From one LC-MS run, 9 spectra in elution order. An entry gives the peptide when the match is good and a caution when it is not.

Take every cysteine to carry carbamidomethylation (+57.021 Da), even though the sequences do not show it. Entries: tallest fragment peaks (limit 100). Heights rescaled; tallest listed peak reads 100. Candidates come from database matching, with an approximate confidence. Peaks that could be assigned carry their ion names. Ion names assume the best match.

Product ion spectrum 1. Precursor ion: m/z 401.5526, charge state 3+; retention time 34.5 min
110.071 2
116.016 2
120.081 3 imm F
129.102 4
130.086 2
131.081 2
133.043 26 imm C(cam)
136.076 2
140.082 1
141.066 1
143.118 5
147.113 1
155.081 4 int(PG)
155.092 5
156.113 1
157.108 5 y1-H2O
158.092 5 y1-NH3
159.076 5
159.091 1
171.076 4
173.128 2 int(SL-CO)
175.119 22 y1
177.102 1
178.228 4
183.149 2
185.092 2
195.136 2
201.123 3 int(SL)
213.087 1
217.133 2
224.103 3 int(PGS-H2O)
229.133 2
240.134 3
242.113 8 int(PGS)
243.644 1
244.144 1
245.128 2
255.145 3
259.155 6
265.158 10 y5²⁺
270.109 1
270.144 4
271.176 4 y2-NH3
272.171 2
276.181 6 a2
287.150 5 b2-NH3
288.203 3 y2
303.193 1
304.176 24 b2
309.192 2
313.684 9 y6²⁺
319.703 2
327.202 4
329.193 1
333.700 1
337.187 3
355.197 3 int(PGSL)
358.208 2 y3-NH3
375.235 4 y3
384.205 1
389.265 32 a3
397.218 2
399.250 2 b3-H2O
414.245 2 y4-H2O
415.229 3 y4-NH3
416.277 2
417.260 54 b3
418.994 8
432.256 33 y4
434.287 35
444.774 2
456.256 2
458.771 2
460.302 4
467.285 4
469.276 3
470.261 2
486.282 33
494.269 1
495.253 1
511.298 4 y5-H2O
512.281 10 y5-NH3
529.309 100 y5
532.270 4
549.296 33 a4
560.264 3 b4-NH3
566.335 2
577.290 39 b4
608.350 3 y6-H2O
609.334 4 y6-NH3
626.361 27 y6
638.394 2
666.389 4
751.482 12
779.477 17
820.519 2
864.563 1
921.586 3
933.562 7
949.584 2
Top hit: RFLCPPGSLR
ID confidence: 99%
Runners-up: nothing close

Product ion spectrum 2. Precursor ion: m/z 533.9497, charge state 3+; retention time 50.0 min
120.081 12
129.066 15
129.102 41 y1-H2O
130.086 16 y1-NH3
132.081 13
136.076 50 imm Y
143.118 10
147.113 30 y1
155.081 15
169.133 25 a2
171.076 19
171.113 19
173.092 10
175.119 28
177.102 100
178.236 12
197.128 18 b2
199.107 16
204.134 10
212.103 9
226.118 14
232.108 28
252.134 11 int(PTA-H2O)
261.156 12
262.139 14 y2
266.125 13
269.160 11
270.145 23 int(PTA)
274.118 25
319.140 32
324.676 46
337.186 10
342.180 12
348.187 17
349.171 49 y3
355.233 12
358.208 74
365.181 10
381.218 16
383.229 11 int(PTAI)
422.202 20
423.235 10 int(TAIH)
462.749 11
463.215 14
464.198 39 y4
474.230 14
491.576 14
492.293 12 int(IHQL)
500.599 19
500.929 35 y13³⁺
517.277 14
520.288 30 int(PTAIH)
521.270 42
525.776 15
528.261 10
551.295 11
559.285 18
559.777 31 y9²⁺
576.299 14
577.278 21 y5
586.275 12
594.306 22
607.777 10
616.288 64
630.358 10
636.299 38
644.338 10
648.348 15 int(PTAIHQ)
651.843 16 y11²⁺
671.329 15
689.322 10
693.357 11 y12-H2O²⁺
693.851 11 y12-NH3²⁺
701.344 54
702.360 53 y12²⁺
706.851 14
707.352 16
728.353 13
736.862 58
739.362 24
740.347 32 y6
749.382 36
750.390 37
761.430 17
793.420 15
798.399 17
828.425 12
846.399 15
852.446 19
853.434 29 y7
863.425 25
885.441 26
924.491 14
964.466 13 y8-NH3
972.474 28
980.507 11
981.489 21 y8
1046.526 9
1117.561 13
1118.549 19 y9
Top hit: VPTAIHQLYLDSN[+0.9840]K
ID confidence: 85%
Runners-up: VPTAIHQ[+0.9840]LYLDSNK (10%)

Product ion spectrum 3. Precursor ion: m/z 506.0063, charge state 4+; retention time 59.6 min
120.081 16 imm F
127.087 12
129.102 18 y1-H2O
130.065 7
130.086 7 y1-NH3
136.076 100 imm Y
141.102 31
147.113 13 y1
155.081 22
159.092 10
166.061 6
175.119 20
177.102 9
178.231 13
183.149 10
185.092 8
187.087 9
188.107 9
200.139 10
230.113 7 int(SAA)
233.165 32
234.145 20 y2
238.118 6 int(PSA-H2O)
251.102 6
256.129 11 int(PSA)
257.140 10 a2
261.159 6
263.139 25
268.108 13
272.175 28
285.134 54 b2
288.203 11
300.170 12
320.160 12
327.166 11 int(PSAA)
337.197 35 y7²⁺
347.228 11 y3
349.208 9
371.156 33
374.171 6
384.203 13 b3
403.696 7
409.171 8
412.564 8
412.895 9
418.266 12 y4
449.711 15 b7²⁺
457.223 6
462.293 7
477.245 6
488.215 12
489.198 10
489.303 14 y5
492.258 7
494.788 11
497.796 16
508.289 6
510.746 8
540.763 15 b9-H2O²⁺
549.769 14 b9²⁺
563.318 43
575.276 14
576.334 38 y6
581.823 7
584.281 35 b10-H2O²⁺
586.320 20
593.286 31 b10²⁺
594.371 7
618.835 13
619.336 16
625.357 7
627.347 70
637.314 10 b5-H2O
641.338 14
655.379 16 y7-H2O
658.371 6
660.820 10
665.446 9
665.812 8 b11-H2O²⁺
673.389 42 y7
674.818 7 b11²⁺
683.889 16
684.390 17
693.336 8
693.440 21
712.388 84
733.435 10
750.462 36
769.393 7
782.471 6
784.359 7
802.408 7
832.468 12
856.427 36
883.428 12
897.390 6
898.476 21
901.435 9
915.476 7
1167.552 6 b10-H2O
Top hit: FHVDRN[+0.9840]QLSSYPSAALSK
ID confidence: 65%
Runners-up: FHVDRNQ[+0.9840]LSSYPSAALSK (30%)

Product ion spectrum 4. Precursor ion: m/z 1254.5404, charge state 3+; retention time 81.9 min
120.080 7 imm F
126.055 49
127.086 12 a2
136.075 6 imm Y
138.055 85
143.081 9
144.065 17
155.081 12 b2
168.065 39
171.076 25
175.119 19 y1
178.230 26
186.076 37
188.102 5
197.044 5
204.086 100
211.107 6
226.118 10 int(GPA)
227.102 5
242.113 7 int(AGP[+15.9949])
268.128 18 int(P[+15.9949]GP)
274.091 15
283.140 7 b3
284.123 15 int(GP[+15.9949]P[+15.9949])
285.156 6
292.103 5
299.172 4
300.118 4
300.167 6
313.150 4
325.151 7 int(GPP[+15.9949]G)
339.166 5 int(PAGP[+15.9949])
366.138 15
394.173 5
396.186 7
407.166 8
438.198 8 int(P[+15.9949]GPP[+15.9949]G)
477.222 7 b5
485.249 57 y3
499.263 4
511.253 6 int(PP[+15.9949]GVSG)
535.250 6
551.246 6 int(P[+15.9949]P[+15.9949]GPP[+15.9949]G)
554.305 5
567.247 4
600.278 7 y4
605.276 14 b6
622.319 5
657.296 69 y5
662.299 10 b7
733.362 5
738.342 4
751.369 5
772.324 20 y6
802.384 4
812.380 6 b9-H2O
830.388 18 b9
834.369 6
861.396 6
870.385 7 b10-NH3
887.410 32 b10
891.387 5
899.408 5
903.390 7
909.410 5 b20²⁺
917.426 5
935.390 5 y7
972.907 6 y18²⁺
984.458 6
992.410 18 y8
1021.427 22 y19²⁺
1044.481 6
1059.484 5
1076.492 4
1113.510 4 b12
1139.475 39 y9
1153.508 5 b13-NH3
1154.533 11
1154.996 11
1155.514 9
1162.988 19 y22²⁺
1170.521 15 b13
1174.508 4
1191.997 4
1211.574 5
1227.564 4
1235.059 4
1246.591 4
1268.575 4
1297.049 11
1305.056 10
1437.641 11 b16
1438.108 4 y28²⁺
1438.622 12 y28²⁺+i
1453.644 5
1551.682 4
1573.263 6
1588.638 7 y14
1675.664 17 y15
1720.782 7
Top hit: GPQGHQGPAGP[+15.9949]P[+15.9949]GPP[+15.9949]GP[+15.9949]P[+15.9949]GPP[+15.9949]GVSGGGYDFGYDGDFYR
ID confidence: 35%
Runners-up: GPQGHQGPAGPP[+15.9949]GP[+15.9949]P[+15.9949]GP[+15.9949]P[+15.9949]GPP[+15.9949]GVSGGGYDFGYDGDFYR (20%); GPQGHQGPAGP[+15.9949]P[+15.9949]GP[+15.9949]P[+15.9949]GPP[+15.9949]GPP[+15.9949]GVSGGGYDFGYDGDFYR (15%)

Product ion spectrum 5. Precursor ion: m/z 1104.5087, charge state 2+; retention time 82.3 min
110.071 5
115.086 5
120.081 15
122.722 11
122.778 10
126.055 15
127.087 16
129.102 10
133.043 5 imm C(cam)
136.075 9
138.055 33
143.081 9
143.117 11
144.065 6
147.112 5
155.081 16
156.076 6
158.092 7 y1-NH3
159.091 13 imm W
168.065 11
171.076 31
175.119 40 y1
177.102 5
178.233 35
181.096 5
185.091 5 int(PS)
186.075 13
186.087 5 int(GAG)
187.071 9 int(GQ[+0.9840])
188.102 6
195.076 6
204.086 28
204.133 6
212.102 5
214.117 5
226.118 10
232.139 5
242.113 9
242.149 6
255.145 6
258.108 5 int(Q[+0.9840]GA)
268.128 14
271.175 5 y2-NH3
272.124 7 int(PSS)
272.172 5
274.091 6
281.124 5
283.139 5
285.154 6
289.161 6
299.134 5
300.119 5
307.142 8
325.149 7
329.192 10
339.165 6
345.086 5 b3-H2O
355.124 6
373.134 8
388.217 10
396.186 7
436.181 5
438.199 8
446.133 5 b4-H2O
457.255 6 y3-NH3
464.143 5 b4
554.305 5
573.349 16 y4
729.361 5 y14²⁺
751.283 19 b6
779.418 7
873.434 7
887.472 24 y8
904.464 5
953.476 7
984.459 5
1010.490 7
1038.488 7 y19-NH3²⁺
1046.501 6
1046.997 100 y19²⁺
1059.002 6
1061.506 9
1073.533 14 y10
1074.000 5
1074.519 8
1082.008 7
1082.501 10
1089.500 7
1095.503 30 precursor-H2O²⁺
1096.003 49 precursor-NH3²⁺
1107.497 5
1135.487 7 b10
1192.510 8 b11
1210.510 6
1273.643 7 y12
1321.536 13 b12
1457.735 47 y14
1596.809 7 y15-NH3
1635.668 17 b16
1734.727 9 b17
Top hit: DSCTMRPSSLGQ[+0.9840]GAGEVWLR
ID confidence: 99%
Runners-up: nothing close

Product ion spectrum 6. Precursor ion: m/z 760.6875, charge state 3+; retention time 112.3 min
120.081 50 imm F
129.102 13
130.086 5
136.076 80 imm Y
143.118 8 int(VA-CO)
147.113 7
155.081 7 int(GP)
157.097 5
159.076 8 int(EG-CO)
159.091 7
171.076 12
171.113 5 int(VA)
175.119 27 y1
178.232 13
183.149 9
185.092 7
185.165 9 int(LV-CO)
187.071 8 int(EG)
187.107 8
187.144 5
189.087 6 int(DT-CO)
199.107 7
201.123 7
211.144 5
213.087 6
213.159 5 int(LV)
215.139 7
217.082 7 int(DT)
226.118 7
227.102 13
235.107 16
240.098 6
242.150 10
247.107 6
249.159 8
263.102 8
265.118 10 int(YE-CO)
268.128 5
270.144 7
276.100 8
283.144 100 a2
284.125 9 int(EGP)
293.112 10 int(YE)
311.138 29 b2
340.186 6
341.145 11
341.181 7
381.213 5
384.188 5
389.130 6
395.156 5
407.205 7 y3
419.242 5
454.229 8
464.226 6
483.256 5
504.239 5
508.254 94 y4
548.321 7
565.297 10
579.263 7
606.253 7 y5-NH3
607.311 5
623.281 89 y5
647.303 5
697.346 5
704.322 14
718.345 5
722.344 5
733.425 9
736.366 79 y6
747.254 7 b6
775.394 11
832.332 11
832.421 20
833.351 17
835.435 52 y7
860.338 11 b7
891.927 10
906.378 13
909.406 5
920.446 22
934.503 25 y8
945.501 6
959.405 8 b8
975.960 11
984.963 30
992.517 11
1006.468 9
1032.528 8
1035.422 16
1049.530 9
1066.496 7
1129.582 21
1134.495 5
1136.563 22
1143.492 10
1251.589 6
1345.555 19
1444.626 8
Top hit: FYEGPELVADSNVVLDTTMR plus an aluminium ion in place of three protons (+23.958 Da), site not determined
ID confidence: 90%
Runners-up: nothing close

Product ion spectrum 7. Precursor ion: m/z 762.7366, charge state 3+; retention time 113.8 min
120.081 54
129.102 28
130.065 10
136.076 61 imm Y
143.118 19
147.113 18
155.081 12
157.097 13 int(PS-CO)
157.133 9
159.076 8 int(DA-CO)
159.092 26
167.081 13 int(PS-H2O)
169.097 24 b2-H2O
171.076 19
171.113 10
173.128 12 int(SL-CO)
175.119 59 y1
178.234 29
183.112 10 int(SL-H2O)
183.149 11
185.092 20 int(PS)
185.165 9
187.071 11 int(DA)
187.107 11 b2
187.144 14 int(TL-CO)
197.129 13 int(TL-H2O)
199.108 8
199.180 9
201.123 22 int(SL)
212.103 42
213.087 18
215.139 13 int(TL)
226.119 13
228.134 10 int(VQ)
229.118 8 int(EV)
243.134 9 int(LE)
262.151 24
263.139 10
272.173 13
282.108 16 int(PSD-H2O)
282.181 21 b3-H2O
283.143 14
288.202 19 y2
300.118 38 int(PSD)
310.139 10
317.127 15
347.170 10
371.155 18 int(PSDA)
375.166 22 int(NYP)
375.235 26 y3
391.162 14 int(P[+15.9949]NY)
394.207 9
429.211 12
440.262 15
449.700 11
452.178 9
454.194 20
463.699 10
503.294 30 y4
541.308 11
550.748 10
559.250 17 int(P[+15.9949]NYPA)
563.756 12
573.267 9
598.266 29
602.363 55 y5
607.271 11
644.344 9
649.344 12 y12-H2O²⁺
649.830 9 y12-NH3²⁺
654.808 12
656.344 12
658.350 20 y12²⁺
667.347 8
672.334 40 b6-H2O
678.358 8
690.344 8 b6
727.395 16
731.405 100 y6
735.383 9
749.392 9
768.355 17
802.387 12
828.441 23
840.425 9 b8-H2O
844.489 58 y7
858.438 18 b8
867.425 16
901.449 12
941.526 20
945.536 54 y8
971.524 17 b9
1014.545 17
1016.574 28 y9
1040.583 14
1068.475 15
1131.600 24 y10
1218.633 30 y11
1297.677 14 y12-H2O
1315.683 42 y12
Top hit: VSLP[+15.9949]NYPAIPSDATLEVQSLR
ID confidence: 70%
Runners-up: nothing close

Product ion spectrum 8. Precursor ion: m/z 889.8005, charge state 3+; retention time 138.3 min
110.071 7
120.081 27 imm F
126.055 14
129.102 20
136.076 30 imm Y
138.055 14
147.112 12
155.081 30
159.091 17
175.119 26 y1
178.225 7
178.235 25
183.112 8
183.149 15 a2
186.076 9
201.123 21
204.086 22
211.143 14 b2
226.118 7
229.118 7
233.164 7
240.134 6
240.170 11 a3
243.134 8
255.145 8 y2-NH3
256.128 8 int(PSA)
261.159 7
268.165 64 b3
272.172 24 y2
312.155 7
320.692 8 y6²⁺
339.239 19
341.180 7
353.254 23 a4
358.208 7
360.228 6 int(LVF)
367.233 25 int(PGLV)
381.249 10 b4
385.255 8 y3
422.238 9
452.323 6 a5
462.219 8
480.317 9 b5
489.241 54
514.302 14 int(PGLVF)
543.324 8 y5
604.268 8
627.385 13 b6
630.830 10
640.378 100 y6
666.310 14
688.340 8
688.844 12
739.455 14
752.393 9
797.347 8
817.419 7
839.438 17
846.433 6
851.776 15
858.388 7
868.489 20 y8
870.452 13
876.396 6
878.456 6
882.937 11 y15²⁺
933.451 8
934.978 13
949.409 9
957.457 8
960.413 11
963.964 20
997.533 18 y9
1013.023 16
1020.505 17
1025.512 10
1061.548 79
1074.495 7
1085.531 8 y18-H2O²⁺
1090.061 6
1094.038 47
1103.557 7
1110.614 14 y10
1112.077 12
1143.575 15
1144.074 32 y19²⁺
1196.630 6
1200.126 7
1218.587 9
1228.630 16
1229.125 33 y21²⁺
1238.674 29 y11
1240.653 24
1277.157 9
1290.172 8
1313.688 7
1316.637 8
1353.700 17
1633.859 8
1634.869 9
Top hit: LPGLVFLYMEKNQLEEVPSALPR and an aluminium ion in place of three protons (+23.958 Da), position not fixed by the fragments
ID confidence: 90%
Runners-up: nothing close

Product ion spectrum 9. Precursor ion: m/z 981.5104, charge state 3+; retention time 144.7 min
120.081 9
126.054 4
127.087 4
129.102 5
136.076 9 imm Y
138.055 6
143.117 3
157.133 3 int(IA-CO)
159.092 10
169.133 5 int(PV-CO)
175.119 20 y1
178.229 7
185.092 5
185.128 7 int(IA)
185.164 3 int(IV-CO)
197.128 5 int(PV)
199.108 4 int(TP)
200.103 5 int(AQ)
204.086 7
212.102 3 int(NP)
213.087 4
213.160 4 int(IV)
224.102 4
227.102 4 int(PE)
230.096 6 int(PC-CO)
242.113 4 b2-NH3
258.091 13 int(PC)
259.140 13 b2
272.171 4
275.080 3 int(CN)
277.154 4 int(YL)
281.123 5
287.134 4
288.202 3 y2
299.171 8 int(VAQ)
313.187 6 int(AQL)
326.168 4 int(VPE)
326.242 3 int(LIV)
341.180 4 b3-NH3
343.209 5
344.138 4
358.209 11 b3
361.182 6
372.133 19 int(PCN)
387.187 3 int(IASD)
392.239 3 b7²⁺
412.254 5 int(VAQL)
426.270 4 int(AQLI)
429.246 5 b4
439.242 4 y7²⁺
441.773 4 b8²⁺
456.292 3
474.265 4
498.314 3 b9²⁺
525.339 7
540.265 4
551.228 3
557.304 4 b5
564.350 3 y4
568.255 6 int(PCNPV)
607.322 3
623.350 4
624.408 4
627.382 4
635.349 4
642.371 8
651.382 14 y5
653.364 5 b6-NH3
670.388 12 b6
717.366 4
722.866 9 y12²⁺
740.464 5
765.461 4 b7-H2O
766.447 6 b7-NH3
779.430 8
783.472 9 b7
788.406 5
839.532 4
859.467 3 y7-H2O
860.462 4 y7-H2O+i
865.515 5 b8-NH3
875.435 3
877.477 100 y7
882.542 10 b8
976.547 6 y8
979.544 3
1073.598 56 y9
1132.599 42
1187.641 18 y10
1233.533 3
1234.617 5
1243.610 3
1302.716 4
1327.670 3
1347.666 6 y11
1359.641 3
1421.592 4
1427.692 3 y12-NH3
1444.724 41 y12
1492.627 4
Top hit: [+43.0058]-SKVAQLIVIASDETPCNPVPESYLIR
ID confidence: 85%
Runners-up: nothing close

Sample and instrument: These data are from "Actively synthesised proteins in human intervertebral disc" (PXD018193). Sampled organism(s): Homo sapiens. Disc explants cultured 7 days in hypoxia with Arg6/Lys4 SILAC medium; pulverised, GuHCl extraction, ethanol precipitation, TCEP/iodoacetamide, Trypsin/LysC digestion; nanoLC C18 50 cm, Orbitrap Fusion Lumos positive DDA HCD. Sample details: material: annulus fibrosus; treatment: ex vivo explant culture with heavy arginine and lysine in hypoxia (1% oxygen); time: 7 days; medium: arginine- and lysine-free alpha-MEM with 10% dialysed FBS, Arg6 and Lys4. Cleavage enzyme: trypsin. Spectra were acquired by HCD fragmentation; the instrument was Orbitrap Fusion Lumos.